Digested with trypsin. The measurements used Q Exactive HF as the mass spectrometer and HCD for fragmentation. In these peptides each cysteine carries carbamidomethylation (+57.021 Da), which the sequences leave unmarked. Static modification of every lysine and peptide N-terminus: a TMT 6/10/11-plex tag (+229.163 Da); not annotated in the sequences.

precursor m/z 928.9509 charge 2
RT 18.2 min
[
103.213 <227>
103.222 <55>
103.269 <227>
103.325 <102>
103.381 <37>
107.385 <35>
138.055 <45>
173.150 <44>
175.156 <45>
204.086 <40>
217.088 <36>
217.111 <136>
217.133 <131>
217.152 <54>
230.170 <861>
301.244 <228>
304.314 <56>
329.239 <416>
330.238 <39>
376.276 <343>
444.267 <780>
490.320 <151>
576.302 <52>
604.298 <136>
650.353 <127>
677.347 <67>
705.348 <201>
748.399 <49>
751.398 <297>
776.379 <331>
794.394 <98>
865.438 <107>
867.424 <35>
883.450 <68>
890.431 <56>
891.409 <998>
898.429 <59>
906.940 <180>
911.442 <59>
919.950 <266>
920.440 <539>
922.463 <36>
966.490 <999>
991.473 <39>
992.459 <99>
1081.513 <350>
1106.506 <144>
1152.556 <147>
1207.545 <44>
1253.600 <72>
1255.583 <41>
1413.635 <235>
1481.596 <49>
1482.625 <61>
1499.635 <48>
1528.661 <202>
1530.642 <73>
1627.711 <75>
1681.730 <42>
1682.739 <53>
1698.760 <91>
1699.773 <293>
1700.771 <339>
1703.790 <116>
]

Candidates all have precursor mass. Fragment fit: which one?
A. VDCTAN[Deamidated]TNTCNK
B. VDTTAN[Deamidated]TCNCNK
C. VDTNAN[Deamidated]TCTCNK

Answer: A, VDCTAN[Deamidated]TNTCNK. Series b and y, matched ions: 20 for A, 9 for B and 12 for C.

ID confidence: almost certain, 99%
Interpreted peaks: 966.490 (y6), 891.409 (b6), 230.170 (tag ion), 444.267 (b2), 920.440 (precursor-NH3²⁺), 329.239 (b1), 1081.513 (y7), 376.276 (y1), 776.379 (b5), 751.398 (y4), 919.950 (precursor-H2O²⁺), 1413.635 (y10), 301.244 (a1), 1528.661 (y11), 705.348 (b4), 490.320 (y2), 1152.556 (y8), 1106.506 (b8), 604.298 (b3), 650.353 (y3), 865.438 (y5), 992.459 (b7), 1253.600 (y9), 677.347 (a4), 576.302 (a3), 1207.545 (b9)